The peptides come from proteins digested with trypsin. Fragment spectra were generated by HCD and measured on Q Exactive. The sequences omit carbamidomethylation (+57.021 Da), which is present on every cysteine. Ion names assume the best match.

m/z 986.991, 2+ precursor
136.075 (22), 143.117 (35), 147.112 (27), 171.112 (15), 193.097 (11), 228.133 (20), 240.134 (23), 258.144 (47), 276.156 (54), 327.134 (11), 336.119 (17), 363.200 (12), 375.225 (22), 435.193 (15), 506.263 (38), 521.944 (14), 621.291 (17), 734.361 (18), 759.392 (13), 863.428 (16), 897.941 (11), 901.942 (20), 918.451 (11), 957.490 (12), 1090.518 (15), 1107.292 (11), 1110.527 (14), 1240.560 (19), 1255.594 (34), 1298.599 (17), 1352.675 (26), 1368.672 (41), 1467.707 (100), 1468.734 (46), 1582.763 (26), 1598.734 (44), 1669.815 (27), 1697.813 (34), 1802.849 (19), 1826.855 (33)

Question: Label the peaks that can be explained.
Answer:
147.112,y1 +K
276.156,y2 +E
375.225,y3 +V
506.263,y4 +M
621.291,y5 +D
1255.594,y10
1368.672,y11 +L
1582.763,y13 +DV
1802.849,y15 +GY
901.942,y15++
171.112,b2 +GI
228.133,b3 +G
1352.675,b12
1467.707,b13 +D
734.361,b13++
1598.734,b14 +M
1697.813,b15 +V
1826.855,b16 +E
258.144,y2-H2O
143.117,a2
1669.815,a15
336.119,int GYD
136.075,imm Y

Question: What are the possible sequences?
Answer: GIGYDVLTDRYVDMVEK
Confidence: 0.99

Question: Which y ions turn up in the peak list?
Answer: y1, y2, y3, y4, y5, y10, y11, y13 and y15.

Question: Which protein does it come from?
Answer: Chaperonin GroEL (groL, E6MF26, Pseudoramibacter alactolyticus), residues 474 to 490.

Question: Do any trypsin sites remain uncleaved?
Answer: Yes, 1; the enzyme did not cut after R10.

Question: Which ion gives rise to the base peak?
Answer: The identity of the m/z 1467.707 peak is b13: the first 13 residues (GIGYDVLTDRYVD), charge 1+.